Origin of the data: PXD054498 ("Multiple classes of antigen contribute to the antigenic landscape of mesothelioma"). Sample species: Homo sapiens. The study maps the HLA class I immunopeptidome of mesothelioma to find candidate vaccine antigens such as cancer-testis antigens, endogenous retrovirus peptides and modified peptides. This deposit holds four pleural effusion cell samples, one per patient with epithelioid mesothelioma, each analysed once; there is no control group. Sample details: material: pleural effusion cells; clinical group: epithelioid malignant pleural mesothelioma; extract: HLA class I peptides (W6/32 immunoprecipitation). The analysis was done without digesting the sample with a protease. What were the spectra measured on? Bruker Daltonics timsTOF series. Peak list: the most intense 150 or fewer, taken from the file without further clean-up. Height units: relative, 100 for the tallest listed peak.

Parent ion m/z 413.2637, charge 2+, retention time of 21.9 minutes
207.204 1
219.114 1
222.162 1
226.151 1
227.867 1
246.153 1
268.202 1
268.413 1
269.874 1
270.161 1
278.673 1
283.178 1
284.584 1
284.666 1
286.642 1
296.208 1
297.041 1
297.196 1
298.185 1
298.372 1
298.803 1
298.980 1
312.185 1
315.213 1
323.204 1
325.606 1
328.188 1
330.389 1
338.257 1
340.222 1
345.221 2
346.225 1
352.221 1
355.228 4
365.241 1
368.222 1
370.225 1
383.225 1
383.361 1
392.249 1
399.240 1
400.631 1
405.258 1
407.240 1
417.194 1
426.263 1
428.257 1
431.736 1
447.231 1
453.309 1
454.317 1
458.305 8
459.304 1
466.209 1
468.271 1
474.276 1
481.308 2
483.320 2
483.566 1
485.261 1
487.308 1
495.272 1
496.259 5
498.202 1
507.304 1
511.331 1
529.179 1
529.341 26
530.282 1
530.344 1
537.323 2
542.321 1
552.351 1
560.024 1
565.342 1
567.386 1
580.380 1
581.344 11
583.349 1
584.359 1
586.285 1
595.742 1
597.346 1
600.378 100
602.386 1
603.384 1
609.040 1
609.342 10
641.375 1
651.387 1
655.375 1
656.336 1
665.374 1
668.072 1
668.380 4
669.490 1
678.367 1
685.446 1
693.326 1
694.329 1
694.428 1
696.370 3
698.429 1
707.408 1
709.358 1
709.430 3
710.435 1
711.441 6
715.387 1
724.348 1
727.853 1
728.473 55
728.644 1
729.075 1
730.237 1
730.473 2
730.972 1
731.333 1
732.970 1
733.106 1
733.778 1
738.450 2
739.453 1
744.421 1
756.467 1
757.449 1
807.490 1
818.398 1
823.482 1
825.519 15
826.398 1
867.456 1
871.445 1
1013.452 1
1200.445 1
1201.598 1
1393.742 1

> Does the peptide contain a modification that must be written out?
No, none to report.

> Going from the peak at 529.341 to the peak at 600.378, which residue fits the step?
The gap is 71.037, which matches alanine (A), residue mass 71.037.

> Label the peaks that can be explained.
ion	m/z
y2 +AR	246.153
y3 +V	345.221
y4 +I	458.305
y5 +A	529.341
y6 +A	600.378
y7 +K	728.473
b2 +PK	226.151
b4 +AA	368.222
b5 +I	481.308
b6 +V	580.380
y6-NH3	583.349
y7-NH3	711.441
a5	453.309
parent	825.519
int AAIV	355.228
y3 M+1	346.225
y4 M+1	459.304
y5 M+1	530.344
y6-NH3 M+1	584.359

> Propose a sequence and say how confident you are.
PKAAIVAR (very strong, 99%)

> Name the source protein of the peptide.
Thioredoxin-interacting protein (TXNIP, Q9H3M7), residues 211 to 218.

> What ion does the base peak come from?
Assignment for m/z 600.378: y6, i.e. the last 6 residues (AAIVAR), charge 1+.